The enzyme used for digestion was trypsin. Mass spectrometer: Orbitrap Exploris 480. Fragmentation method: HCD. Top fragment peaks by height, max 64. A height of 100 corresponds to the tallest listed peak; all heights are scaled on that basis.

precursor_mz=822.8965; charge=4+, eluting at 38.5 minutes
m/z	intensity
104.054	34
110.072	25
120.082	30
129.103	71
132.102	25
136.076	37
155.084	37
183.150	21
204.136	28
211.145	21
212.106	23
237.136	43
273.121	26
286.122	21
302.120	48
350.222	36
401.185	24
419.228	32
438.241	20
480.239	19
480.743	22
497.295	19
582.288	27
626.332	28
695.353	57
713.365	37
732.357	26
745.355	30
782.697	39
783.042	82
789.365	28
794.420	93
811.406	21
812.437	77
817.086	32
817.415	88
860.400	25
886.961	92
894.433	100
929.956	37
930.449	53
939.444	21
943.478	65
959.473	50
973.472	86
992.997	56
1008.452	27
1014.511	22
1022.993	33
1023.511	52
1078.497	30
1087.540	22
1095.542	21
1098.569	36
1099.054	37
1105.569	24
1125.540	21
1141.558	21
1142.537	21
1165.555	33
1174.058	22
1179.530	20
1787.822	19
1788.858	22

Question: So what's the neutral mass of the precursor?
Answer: Computed: 3287.557 Da. Method: (m/z − 1.00728) × 4.

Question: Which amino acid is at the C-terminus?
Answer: Lysine (K)

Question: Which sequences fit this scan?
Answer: VHIFESVM(ox)PGMVSAPLGFGHTAFDYYSQGK
Probability: 0.95
Alternatives: -

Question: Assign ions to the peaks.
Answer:
104.054 immonium M
110.072 immonium H
120.082 immonium F
129.103 y1-18
136.076 immonium Y
155.084 internal PG
183.150 internal PL-28
204.136 y2
211.145 internal PL
237.136 b2
273.121 internal SQG
286.122 internal PGM
302.120 internal M(ox)PG
350.222 b3
401.185 internal VM(ox)PG
419.228 y4
480.239 b8^2
480.743 b8^2 iso1
497.295 b4
582.288 y5
626.332 b5
695.353 b6-18
713.365 b6
745.355 y6
789.365 y14^2
794.420 b7-18
812.437 b7
860.400 y7
894.433 y16^2
929.956 y17^2
930.449 y17^2 iso1
959.473 b8
973.472 y18^2
1022.993 y19^2
1078.497 y9
1095.542 b10-18
1141.558 b22^2
1165.555 y22^2
1179.530 y10
1787.822 y16

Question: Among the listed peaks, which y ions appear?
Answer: y2, y4, y5, y6, y7, y9, y10, y14, y16, y17, y18, y19 and y22.

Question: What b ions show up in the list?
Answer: b2, b3, b4, b5, b6, b7, b8 and b22.

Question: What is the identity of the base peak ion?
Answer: You are looking at y16^2 at m/z 894.433, which corresponds to the last 16 residues (PLGFGHTAFDYYSQGK), charge 2+.